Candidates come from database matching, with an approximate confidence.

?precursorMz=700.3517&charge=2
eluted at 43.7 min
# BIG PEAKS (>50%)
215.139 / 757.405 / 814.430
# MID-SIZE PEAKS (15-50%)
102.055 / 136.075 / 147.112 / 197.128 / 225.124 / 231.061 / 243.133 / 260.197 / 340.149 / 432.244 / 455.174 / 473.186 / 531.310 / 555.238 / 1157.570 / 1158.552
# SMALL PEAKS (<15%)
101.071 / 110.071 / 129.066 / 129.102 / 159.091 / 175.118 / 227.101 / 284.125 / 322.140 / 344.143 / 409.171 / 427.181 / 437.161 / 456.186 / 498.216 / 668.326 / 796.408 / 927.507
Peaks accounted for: a1 (102.055); y1-18 (129.102); y1 (147.112); a2 (215.139); b2-18 (225.124); internal PE (227.101); internal DD (231.061); b2 (243.133); y2 (260.197); internal GPE (284.125); b3-18 (340.149); internal IDD (344.143); y4 (432.244); b4-18 (455.174); b4 (473.186); internal PEVGD (498.216); y5 (531.310); y7 (757.405); y8-18 (796.408); y8 (814.430); y9 (927.507); y11 (1157.570)
Matches: {"EIDDLGPEVGDIK": "99%"}
Modified residues: none
Monoisotopic mass: 1398.6878 Da
Mass error: +0.7 ppm
Backbone bonds with an ion: 8 of 12
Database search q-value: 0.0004
Observed mass: 1398.689 Da
Order taken from the database: E1-I2, P7-E8, G10-D11

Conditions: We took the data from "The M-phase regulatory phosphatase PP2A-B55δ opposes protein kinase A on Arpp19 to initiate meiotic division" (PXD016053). Source organism: Xenopus laevis. enzyme=trypsin. Data acquired on Q Exactive Plus.